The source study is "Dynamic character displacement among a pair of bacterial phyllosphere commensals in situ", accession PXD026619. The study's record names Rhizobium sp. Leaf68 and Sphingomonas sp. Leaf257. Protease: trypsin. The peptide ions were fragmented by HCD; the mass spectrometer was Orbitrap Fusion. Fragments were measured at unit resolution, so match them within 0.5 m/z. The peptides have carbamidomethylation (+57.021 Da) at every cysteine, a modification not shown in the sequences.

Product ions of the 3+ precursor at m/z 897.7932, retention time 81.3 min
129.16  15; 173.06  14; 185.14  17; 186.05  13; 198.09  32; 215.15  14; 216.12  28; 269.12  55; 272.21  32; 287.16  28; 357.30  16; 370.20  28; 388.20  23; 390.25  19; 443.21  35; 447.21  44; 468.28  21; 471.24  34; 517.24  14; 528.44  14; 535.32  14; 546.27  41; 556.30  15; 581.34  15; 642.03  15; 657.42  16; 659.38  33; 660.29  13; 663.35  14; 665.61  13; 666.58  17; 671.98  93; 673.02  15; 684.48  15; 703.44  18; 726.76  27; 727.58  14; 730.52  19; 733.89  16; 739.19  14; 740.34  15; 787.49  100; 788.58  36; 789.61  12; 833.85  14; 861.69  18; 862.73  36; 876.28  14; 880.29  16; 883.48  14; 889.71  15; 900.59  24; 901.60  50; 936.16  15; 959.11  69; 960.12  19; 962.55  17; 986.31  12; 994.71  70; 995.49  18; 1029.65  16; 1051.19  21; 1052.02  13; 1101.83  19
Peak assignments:
y3: 390.25
y4: 447.21
y6: 659.38
y7: 730.52
y8: 787.49
y9: 900.59
y10: 1029.65
y13++: 671.98
y16++: 833.85
y19++: 994.71
b2: 216.12
b3: 287.16
b4: 388.20
y1-H2O: 129.16
y9-NH3: 883.48
b2-H2O: 198.09
b3-H2O: 269.12
b4-H2O: 370.20
b5-H2O: 471.24
b14-H2O++: 666.58
y5 or b6: 546.27
y6 13C: 660.29
y8 13C: 788.58
Top hit: [Carbamyl]-ATATTGTGIHAPVQPSEELGAIVGNEK
Chance of being right: 90%
PTMs: carbamylation on the N-terminus; Formula: C114H187N33O42; Calculated monoisotopic mass: 2690.3511 Da; Explained intensity: 50%; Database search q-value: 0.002; Order not fixed by the main ion series: A1-T2, T5-G8, I9-A11, P12-Q14, P15-E17, I22-V23, N25-K27